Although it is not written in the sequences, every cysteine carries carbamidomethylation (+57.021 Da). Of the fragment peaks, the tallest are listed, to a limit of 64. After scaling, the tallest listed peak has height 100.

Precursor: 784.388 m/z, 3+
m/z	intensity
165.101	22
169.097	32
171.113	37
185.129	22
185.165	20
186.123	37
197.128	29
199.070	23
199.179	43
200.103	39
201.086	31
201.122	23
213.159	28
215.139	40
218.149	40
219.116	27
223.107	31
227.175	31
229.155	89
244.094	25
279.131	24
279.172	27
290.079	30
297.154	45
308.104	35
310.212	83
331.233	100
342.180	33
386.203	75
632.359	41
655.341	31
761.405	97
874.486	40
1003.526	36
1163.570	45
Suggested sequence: VAAENAVGISEFCELEDSVLAK
Confidence in the match: fairly high
Also possible: nothing close
PTMs: only the fixed ones; Calculated monoisotopic mass: 2350.1362 Da; Explained intensity: 35%; Cleavages seen: 9 of 21; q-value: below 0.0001; Source protein: Titin isoform X1 (ttn.1, A0AC58GHJ4); Position in protein: 8431-8452; Species: Danio rerio; Precursor neutral mass: 2350.142 Da; Residues whose order the peaks leave open: V1-A2, A3-V7, G8-F12, D17-V19, A21-K22
Fragment ions: 331.233 [y3] | 761.405 [y7] | 1163.570 [y10] | 632.359 [y6] | 874.486 [y8] | 218.149 [y2] | 171.113 [b2] | 1003.526 [y9] | 655.341 [b7] | 201.122 [y2-NH3]

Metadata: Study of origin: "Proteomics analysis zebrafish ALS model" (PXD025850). Origin (species): Danio rerio. Recorded for this sample: material: whole larvae; time: 6 days post fertilization. Proteins were cut into peptides with trypsin. For these measurements the instrument was Q Exactive.